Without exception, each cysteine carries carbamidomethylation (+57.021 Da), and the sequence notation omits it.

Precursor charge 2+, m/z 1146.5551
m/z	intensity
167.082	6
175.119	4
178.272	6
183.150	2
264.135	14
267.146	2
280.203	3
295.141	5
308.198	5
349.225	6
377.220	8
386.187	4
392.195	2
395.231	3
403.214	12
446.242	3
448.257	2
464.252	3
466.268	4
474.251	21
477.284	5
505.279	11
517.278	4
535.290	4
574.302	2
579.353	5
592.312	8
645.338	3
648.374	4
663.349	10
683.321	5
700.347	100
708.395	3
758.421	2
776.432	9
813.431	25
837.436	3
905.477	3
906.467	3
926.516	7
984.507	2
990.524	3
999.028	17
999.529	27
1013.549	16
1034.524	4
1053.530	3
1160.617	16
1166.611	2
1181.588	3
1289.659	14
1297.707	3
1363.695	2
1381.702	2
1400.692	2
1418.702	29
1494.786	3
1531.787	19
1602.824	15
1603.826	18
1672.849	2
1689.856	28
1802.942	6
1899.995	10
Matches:
1. GAS(ph)PPISAIEEFSIIPEAPMR | 99%
Molecular formula: C99H159N24O34PS; Calculated mass: 2291.0909 Da; Precursor mass error: +2.1 ppm; Backbone bonds with an ion: 15 of 20; Measured neutral mass: 2291.096 Da; Residues the ladder does not order: G1-S3, I6-S7, P16-E17, P19-M20
Peak identities:
| m/z | ion |
|---|---|
| 175.12 | y1 |
| 295.14 | b4-H3PO4 |
| 308.20 | int(PPI) |
| 386.19 | y3-NH3 |
| 392.20 | b5-H3PO4 |
| 395.23 | int(PPIS) |
| 403.21 | y3 |
| 466.27 | int(PPISA) |
| 474.25 | y4 |
| 505.28 | b6-H3PO4 |
| 579.35 | int(PPISAI) |
| 592.31 | b7-H3PO4 |
| 645.34 | y11^2 |
| 663.35 | b8-H3PO4 |
| 683.32 | y6-NH3 |
| 700.35 | y6 |
| 776.43 | b9-H3PO4 |
| 813.43 | y7 |
| 905.48 | b10-H3PO4 |
| 926.52 | y8 |
| 990.52 | y18-NH3^2 |
| 999.03 | y18^2 |
| 999.53 | y18^2+i |
| 1013.55 | y9 |
| 1034.52 | b11-H3PO4 |
| 1160.62 | y10 |
| 1181.59 | b12-H3PO4 |
| 1289.66 | y11 |
| 1381.70 | b14-H3PO4 |
| 1400.69 | y12-H2O |
| 1418.70 | y12 |
| 1494.79 | b15-H3PO4 |
| 1531.79 | y13 |
| 1602.82 | y14 |
| 1603.83 | y14+i |
| 1802.94 | y16 |
| 1900.00 | y17 |

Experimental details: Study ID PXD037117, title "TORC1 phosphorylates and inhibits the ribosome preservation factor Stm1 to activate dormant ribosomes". Species listed for the study: Saccharomyces cerevisiae and Homo sapiens. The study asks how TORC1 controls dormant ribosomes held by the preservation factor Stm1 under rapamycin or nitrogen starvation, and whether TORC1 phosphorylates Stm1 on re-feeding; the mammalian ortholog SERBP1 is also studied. Sample conditions: extract: phosphopeptides (Fe(III)-IMAC enrichment). For these measurements the instrument was Orbitrap Fusion Lumos.